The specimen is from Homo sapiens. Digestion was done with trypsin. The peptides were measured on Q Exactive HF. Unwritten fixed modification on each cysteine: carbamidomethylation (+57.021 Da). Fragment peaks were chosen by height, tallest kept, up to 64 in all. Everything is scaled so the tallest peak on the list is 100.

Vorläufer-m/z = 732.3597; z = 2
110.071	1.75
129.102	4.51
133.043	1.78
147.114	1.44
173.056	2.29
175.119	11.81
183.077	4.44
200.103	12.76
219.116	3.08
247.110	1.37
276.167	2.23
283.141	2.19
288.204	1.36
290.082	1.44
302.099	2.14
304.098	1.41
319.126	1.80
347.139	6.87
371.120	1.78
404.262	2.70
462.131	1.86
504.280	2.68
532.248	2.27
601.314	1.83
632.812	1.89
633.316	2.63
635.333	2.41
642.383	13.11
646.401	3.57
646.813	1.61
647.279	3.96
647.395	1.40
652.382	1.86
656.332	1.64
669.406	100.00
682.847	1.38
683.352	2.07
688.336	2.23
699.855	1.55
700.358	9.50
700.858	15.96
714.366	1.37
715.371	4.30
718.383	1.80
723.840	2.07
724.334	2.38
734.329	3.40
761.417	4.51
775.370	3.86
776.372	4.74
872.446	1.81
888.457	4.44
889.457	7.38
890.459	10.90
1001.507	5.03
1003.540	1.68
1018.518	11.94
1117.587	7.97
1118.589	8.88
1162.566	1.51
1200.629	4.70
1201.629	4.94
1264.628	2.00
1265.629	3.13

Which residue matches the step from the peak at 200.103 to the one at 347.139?
The gap amounts to 147.036; the matching residue is methionine (M) with oxidation at residue mass 147.035.

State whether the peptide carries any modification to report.
Yes, this peptide has oxidation on M3.

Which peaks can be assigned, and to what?
175.119 y1 +R | 276.167 y2 +T | 404.262 y3 +K | 761.417 y6 +DLE | 890.459 y7 +E | 1018.518 y8 +Q | 1117.587 y9 +V | 1264.628 y10 +M(ox) | 632.812 y10++ | 200.103 b2 +AQ | 347.139 b3 +M(ox) | 872.446 y7-H2O | 1200.629 y10-CH4SO | 688.336 y11-NH3++ | 183.077 b2-NH3 | 283.141 b3-CH4SO | 633.316 y10++ 13C | 1118.589 y9 13C | 1201.629 y10-CH4SO 13C

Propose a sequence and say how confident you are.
{"AQM(ox)VQEDLEKTR": 0.99}

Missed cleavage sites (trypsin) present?
The count is 1, after K10.

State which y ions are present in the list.
y1, y2, y3, y6, y7, y8, y9 and y10.

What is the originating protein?
Moesin (MSN, P26038), residues 449 to 460.